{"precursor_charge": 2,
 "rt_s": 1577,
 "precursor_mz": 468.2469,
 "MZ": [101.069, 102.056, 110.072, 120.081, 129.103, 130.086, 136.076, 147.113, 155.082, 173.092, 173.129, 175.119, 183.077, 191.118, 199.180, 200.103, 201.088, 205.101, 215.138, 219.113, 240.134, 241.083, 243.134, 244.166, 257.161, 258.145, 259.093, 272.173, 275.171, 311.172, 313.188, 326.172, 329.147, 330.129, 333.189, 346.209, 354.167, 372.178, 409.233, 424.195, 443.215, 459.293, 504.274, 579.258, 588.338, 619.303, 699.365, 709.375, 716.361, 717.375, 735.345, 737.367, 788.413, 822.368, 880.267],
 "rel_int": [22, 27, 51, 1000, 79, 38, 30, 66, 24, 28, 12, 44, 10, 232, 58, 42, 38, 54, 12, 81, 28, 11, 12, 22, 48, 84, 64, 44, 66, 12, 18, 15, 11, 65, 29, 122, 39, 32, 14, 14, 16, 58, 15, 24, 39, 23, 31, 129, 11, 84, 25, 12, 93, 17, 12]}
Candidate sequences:
- FAEEIAQK [very strong, 99%]
Molecular formula: C42H66N10O14
Precursor mass error: +3.5 ppm
Explained intensity: 78%
Backbone bonds with an ion: 7 of 7
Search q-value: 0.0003
Protein match: Glycine reductase complex selenoprotein GrdB2 (TPE_2133, S5ZPS2)
Residues the ladder does not order: none
Peak annotations:
F immonium	120.08
a2	191.12
y3	346.21
y7	788.41
y2-NH3	258.15
y6	717.38
b2	219.11
y1-H2O	129.10
y2	275.17
y1	147.11
AEE internal	330.13
EE internal	259.09
y4	459.29
y2-H2O	257.16
AQ internal	200.10
y5	588.34
EEI-H2O internal	354.17
AE internal	201.09
y1-NH3	130.09
EEI internal	372.18
y6-H2O	699.37
AE-CO internal	173.09
E immonium	102.06
Q immonium	101.07
IAQ internal	313.19
AEEI internal	443.22
EI-CO internal	215.14
EI internal	243.13
EE-H2O internal	241.08
AE-H2O internal	183.08

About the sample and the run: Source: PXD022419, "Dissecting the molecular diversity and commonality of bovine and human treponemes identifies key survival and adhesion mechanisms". Recorded for this sample: organism: Treponema pedis; material: cell pellet. For digestion, trypsin was used. MS instrument: Q Exactive.